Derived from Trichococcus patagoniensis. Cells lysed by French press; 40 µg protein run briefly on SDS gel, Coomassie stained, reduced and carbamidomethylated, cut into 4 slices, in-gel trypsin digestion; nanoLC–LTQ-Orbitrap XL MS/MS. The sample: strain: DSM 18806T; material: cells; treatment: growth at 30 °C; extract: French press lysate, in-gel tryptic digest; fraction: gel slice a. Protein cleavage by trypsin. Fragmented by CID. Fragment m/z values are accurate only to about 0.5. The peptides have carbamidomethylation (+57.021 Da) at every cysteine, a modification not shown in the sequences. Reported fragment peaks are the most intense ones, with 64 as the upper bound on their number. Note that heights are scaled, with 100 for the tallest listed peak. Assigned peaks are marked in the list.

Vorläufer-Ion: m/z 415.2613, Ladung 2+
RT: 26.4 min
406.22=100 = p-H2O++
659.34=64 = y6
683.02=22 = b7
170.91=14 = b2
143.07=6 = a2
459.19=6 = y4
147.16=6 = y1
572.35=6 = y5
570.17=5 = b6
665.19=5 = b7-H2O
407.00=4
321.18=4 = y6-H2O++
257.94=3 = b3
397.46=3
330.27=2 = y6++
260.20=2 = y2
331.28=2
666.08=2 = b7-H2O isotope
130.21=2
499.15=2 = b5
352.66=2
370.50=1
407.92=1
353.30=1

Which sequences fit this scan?
GLSLQAIK
Certainty: 0.99

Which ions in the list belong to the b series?
b2, b3, b5, b6 and b7.

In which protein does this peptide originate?
Aldehyde-alcohol dehydrogenase (C8U37_1337, A0A2T5I843), residues 681 to 688.

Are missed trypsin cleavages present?
Missed cleavages: none.